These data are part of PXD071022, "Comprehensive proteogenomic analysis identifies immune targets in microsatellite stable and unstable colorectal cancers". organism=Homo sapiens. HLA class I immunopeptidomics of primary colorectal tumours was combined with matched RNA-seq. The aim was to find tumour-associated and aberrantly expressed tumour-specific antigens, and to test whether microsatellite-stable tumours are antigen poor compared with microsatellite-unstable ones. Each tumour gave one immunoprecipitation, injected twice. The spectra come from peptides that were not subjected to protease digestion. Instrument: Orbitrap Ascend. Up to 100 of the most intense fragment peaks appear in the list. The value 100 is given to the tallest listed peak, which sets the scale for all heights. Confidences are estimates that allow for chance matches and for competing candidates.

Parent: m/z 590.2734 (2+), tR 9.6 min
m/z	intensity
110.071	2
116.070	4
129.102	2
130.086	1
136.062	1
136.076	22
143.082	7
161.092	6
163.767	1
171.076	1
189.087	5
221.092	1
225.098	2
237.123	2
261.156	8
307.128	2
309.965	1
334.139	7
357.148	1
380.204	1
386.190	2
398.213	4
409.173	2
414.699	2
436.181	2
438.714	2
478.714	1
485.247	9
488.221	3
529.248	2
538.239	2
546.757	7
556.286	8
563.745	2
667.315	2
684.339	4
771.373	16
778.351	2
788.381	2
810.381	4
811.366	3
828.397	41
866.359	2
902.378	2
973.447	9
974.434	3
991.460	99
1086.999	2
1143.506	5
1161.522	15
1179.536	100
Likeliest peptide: STYGSQASHNK, probability 0.99
Modifications: none | Calculated mass: 1178.5316 Da | Error: +0.5 ppm | Share of listed intensity explained: 87% | Bonds covered: 9 of 10 | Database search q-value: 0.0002 | Neutral mass: 1178.532 Da
Peak annotations: 261.156 is y2; 398.213 is y3; 485.247 is y4; 556.286 is y5; 684.339 is y6; 771.373 is y7; 386.190 is y7++; 828.397 is y8; 414.699 is y8++; 991.460 is y9; 546.757 is y10++; 189.087 is b2; 409.173 is b4; 129.102 is y1-H2O; 130.086 is y1-NH3; 380.204 is y3-H2O; 667.315 is y6-NH3; 810.381 is y8-H2O; 811.366 is y8-NH3; 973.447 is y9-H2O; 974.434 is y9-NH3; 538.239 is y10-NH3++; 171.076 is b2-H2O; 334.139 is b3-H2O; 902.378 is b9-NH3; 161.092 is a2; 1179.536 is parent; 221.092 is int(YG); 225.098 is int(SH); 436.181 is int(YGSQ); 110.071 is imm. H; 136.076 is imm. Y